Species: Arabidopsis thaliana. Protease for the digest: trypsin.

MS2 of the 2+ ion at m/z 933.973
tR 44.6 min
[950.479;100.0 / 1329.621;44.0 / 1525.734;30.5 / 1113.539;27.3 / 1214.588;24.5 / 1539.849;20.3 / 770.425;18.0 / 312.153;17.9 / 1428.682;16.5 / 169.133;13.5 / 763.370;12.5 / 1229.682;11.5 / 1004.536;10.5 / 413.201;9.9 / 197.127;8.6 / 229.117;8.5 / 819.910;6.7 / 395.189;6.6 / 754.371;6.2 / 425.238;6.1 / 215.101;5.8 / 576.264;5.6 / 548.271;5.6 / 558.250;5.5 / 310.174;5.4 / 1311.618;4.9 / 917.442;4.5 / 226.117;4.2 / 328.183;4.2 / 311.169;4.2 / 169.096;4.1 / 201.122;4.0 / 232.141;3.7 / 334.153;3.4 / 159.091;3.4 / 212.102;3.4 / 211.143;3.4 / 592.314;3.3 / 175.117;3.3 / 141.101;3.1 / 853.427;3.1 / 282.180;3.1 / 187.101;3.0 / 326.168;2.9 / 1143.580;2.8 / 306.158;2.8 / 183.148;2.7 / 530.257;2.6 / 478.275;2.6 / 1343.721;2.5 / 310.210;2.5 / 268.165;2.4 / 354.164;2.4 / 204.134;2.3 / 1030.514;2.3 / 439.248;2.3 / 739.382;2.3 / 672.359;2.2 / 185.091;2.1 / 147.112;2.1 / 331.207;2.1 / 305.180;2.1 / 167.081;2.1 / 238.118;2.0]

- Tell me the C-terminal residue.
  Arginine (R)

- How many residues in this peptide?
  It has 16 residues.

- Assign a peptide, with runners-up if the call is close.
  LDLPVDTYPNFNFVGR [0.99]

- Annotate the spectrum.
  175.12,y1
232.14,y2
331.21,y3
478.28,y4
592.31,y5
739.38,y6
853.43,y7
950.48,y8
1113.54,y9
1214.59,y10
1329.62,y11
1428.68,y12
1525.73,y13
763.37,y13^2
819.91,y14^2
229.12,b2
439.25,b4
754.37,y13-18^2
201.12,a2
169.13,internal-PV-28
183.15,internal-LP-28
197.13,internal-PV
211.14,internal-LP
212.10,internal-PN
215.10,internal-VD
310.21,internal-LPV
312.15,internal-PVD
326.17,internal-DLP
413.20,internal-PVDT
425.24,internal-DLPV
576.26,internal-PVDTY

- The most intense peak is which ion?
  m/z 950.479 is assigned as y8, that is, the last 8 residues (PNFNFVGR), charge 1+.

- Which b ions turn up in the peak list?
  b2 and b4.